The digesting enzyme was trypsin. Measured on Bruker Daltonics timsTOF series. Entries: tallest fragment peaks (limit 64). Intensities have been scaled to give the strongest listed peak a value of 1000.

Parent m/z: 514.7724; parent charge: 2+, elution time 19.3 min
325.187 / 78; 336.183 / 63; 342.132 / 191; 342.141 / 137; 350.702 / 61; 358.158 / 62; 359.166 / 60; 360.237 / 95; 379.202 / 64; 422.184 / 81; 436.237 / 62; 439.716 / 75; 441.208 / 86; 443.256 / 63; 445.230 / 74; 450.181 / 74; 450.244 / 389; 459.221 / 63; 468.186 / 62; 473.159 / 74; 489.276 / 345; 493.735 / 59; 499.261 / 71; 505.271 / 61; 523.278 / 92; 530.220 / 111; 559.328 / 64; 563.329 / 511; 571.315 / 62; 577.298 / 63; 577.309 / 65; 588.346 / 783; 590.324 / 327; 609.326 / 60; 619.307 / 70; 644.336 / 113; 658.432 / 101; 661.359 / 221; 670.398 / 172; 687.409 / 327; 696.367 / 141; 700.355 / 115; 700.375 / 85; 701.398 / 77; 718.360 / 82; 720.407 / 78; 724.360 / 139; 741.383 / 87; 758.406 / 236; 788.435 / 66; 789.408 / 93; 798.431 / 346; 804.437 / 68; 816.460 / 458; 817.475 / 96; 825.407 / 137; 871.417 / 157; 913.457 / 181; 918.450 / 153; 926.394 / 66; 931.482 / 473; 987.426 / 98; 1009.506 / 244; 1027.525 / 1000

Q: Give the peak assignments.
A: {"342.132": "b3", "360.237": "y3", "489.276": "y4", "571.315": "y5-NH3", "588.346": "y5", "670.398": "y6-NH3", "687.409": "y6", "798.431": "y7-H2O", "816.460": "y7", "913.457": "y8-H2O", "931.482": "y8"}

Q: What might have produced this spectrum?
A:
#1 PDEVVEKGR (99%)

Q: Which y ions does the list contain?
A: y3, y4, y5, y6, y7 and y8.